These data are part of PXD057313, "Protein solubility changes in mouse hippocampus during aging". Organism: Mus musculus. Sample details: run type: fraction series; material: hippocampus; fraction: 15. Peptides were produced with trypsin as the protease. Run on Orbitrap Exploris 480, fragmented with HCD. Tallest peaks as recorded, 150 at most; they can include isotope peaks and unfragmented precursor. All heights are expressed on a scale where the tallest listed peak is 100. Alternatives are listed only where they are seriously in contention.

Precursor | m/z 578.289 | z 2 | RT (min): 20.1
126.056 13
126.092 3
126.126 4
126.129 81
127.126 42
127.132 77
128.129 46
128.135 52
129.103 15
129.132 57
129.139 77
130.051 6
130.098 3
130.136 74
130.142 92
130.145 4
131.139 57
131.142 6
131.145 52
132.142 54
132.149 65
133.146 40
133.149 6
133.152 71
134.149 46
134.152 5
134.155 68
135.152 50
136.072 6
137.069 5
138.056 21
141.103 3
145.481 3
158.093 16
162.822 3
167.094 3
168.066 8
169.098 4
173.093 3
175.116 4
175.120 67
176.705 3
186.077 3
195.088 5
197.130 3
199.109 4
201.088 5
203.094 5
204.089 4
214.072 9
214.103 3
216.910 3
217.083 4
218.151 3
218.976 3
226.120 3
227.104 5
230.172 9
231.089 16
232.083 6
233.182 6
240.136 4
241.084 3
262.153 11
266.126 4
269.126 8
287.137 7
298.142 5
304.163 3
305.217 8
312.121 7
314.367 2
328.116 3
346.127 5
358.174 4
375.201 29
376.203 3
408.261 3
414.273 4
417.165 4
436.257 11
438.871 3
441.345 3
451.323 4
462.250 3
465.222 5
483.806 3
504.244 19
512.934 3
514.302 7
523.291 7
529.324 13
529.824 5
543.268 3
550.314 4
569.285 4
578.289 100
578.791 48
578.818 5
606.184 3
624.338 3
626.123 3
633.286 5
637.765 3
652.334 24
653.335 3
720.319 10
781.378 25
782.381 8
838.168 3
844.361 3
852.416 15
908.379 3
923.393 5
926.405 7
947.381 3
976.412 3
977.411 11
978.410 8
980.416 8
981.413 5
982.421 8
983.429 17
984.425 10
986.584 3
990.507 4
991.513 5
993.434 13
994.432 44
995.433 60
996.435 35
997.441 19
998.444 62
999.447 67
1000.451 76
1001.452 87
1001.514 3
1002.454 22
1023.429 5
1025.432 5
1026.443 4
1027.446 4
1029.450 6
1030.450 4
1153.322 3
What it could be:
1. (tmtpro)-MSEEAER, near certain, 99%
Modified residues: a TMTpro tag on the N-terminus | Residues the ladder does not order: none
Peak annotations: {"175.120": "y1", "304.163": "y2", "375.201": "y3", "504.244": "y4", "633.286": "y5", "720.319": "y6", "436.257": "b1", "523.291": "b2", "652.334": "b3", "781.378": "b4", "852.416": "b5", "158.093": "y1-17", "287.137": "y2-17", "358.174": "y3-17", "408.261": "a1", "624.338": "a3", "569.285": "parent-18^2+", "578.289": "parent^2+", "328.116": "int. SEE-18", "346.127": "int. SEE", "417.165": "int. SEEA", "305.217": "whole tag", "126.126": "tag reporter", "126.129": "tag reporter", "127.126": "tag reporter", "127.132": "tag reporter", "128.129": "tag reporter", "128.135": "tag reporter", "129.132": "tag reporter", "129.139": "tag reporter", "130.136": "tag reporter", "130.142": "tag reporter", "130.145": "tag reporter", "131.139": "tag reporter", "131.142": "tag reporter", "131.145": "tag reporter", "132.142": "tag reporter", "132.149": "tag reporter", "133.146": "tag reporter", "133.149": "tag reporter", "133.152": "tag reporter", "134.149": "tag reporter", "134.152": "tag reporter", "134.155": "tag reporter", "135.152": "tag reporter", "376.203": "y3 M+1", "578.791": "parent^2+ M+1", "653.335": "b3 M+1", "782.381": "b4 M+1"}